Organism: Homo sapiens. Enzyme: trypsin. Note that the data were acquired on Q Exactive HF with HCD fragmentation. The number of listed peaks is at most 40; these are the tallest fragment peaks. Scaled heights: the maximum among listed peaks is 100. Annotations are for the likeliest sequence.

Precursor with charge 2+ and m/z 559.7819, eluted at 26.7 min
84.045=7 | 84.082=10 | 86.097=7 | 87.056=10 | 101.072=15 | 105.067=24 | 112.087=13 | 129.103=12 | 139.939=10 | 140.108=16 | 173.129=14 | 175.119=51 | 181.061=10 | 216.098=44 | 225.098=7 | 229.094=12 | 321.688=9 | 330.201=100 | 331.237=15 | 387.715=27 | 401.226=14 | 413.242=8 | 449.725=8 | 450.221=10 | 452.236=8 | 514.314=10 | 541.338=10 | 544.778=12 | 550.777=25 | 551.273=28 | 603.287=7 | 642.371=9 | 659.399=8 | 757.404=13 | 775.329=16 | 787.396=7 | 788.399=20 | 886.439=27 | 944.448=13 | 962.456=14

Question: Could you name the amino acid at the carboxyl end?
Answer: Arginine, R.

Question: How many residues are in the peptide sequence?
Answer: Residues: 9.

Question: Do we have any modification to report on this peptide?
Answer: No, none.

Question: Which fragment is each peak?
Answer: y_1 (175.119) | y_5 (659.399) | y_5^2 (330.201) | y_6^2 (387.715) | y_7^2 (452.236) | b_2 (216.098) | b_8 (944.448) | y_3-NH3 (401.226) | y_4-NH3 (514.314) | y_5-NH3 (642.371) | y_5-NH3^2 (321.688) | y_6-NH3 (757.404) | y_7-NH3 (886.439) | p-H2O^2 (550.777) | p-NH3^2 (551.273) | immonium E-H2O (84.045) | immonium L/I (86.097) | immonium Q (101.072) | immonium R-NH3 (112.087)

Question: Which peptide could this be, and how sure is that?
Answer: SQEDQLSRR
Confidence: 0.99
Lower-ranked matches: none close

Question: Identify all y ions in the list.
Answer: y1, y5, y6 and y7.

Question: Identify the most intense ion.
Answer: Peak m/z 330.201 -> y_5^2: the last 5 residues (QLSRR), charge 2+.

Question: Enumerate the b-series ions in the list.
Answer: b2 and b8.

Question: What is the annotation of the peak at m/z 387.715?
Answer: The ion at m/z 387.715 is y_6^2, corresponding to the last 6 residues (DQLSRR), charge 2+.